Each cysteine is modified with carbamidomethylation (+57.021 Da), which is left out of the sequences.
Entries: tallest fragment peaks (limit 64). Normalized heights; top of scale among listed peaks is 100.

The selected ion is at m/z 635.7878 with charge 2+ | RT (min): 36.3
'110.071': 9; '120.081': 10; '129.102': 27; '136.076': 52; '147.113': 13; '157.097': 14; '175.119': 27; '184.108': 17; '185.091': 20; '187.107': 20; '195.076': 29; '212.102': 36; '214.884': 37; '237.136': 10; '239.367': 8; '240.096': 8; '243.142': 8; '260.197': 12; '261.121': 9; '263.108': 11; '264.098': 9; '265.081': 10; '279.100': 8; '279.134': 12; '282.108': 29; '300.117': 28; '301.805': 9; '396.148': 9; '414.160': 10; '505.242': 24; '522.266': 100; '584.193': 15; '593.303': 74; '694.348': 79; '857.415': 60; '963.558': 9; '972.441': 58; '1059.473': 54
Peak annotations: y1 = 175.119; y4 = 522.266; y5 = 593.303; y6 = 694.348; y7 = 857.415; y8 = 972.441; y9 = 1059.473; b2 = 212.102; b4 = 414.160; y4-17 = 505.242; b2-17 = 195.076; b3-17 = 282.108; b4-18 = 396.148; a2 = 184.108; int(PS-28) = 157.097; int(PS) = 185.091; int(PY) = 261.121; int(PSD) = 300.117; Y immonium = 136.076
Sequence: NPSDYTAPYSR
Match probability: 0.99
Monoisotopic mass: 1269.5626 Da; Bonds covered: 7 of 10; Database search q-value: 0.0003; Protein: Meckelin (Tmem67, Q8BR76); Position in protein: 716-726; Taxon: Mus musculus

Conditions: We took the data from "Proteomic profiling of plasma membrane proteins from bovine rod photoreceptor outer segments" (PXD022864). Species in the dataset: Bos taurus and Mus musculus. Experimental condition: material: retina serial section; section number: 2. Peptides were produced with trypsin as the protease. Spectra were acquired by HCD fragmentation; the instrument was Q Exactive HF.